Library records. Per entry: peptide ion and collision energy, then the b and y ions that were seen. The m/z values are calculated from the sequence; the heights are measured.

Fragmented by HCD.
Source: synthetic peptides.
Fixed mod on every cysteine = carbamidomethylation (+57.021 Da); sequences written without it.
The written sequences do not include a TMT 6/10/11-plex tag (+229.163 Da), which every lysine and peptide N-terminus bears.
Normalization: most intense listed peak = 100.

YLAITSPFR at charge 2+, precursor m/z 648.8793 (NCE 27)
175.119 92 y1
393.234 100 b1
419.240 24 y3
506.318 57 b2
577.355 61 b3
607.320 35 y5
690.439 56 b4
720.404 33 y6
878.518 57 b6
904.525 55 y8
1122.640 24 b8

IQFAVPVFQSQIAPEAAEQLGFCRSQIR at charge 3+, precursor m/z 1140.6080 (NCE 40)
175.119 26 y1
288.203 4 y2
343.254 41 b1
416.262 4 y3
471.313 54 b2
503.294 11 y4
512.261 2 y8^2+
618.381 54 b3
632.833 7 y10^2+
689.418 100 b4
768.391 6 y13^2+
788.487 99 b5
819.425 1 y6
881.439 5 y15^2+
885.540 3 b6
916.957 4 y16^2+
973.499 2 y17^2+
984.608 20 b7
1081.045 1 y19^2+
1131.676 6 b8
1136.599 2 y9
1218.608 1 y21^2+
1264.658 2 y10
1316.669 5 y23^2+
1346.767 1 b10
1761.870 1 y15

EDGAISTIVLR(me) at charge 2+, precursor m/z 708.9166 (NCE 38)
189.135 100 y1
302.219 12 y2
359.213 15 b1
474.240 57 b2
602.298 32 b4
702.451 11 y6
715.382 23 b5
802.414 10 b6
903.462 25 b7
943.594 36 y9
1016.546 18 b8
1058.620 13 y10
1115.615 19 b9
1228.699 9 b10